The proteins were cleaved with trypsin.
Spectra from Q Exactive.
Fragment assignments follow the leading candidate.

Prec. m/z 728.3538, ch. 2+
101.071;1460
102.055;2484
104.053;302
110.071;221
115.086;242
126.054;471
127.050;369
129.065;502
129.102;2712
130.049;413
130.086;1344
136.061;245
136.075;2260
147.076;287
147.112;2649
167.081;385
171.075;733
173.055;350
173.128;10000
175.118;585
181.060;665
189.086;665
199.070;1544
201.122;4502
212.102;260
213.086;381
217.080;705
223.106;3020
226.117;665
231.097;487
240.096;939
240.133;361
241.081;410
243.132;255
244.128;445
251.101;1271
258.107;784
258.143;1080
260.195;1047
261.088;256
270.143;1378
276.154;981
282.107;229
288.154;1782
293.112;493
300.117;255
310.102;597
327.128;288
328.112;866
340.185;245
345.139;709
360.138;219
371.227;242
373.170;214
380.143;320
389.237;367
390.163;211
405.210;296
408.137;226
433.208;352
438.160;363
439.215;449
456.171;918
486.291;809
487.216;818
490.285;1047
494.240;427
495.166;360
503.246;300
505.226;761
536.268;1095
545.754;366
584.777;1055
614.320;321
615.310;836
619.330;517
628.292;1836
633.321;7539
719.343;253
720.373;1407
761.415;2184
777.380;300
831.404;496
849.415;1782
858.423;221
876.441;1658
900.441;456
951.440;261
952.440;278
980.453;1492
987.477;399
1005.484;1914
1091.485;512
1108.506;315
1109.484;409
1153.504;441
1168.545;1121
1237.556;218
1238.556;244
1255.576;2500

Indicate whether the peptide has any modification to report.
Modifications to report: none.

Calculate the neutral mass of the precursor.
It comes to 1454.693 Da, via (m/z − 1.00728) × 2.

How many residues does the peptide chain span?
Peptide length = 12 residues.

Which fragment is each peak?
y1 147.112
y2 276.154
y3 439.215
y4 536.268
y5 633.321
y6 761.415
y7 876.441
y8 1005.484
y8(2+) 503.246
y9 1168.545
y9(2+) 584.777
y10 1255.576
y10(2+) 628.292
b2 201.122
b3 288.154
y1-18 129.102
y1-17 130.086
y2-18 258.143
y5-18 615.310
y7-18 858.423
y8-18 987.477
y8-18(2+) 494.240
y10-18 1237.556
y10-17 1238.556
b3-18 270.143
b4-18 433.208
a2 173.128
parent-18(2+) 719.343
internal SY-28 223.106
internal DK 244.128
internal SY 251.101
internal YE 293.112
internal EDK 373.170
internal SYE 380.143
internal PYE 390.163
internal YED 408.137
internal PPYE 487.216
internal SYED 495.166
immonium E 102.055
immonium Y 136.075

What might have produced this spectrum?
{"SLSYEDKPPYEK": "secure, 99%"}
Further peaks fit a co-eluting peptide: ESEQMETETELK, charge 2, m/z 727.32; its peaks: b2 217.080, y2 260.195, y3 389.237, y4 490.285, y5 619.330, y6 720.373, y7 849.415, y8 980.453, y9 1108.506